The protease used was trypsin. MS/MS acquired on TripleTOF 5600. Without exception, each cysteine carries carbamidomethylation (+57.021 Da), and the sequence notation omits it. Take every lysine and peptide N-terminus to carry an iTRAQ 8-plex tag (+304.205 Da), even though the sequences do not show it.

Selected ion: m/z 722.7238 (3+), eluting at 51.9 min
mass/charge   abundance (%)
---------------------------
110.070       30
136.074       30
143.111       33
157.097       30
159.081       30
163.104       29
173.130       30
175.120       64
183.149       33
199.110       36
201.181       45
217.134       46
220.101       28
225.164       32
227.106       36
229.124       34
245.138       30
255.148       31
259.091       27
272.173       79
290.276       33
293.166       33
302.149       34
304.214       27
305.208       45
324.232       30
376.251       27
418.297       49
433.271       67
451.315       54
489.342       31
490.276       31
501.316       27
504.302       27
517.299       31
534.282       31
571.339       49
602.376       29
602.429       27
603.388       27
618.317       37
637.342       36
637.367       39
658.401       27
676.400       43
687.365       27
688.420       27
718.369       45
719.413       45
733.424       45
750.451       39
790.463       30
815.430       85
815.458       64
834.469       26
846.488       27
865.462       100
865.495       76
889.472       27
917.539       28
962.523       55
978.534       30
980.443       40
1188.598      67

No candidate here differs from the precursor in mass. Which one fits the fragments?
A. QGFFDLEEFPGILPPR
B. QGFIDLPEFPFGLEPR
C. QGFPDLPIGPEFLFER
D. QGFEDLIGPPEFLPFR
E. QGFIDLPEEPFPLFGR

The peptide is QGFIDLPEFPFGLEPR (B). Matched b and y ions stand at 4 for A, 9 for B, 4 for C, 3 for D and 7 for E.

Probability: 0.99
Annotated peaks:
175.12,y1+
272.17,y2+
815.43,y7+
962.52,y8+
1188.60,y10+
433.27,b1+
637.37,b3+
750.45,b4+
865.46,b5+
255.15,y2-NH3+
733.42,b4-NH3+
302.15,int PFG